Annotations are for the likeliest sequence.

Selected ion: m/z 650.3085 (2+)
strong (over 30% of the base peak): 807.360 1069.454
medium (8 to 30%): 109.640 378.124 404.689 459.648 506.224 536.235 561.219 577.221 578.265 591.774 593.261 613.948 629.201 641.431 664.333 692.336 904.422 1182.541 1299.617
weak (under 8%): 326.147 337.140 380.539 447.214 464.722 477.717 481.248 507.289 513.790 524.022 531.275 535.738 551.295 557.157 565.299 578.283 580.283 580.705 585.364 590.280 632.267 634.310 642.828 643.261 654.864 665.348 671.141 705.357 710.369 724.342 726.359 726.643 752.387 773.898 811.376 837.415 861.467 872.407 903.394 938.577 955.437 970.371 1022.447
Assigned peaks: 593.261 (b5); 692.336 (b6 +V); 807.360 (b7 +D); 477.717 (b8^2 +F); 1069.454 (b9 +D); 1182.541 (b10 +I); 591.774 (b10^2); 590.280 (y5-H2O); 326.147 (b3-NH3); 1299.617 (p)
Candidate peptides:
1. GREYSVDFDIV (almost certain)
Formula: C58H86N14O20 | Monoisotopic mass: 1298.6143 Da | Mass error: -9.1 ppm | Cleavages seen: 6 of 10 | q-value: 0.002 | Residues the ladder does not order: G1-S5

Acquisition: Enzyme used for proteolysis: trypsin. For these measurements the instrument was timsTOF Pro and fragmentation was done by CID.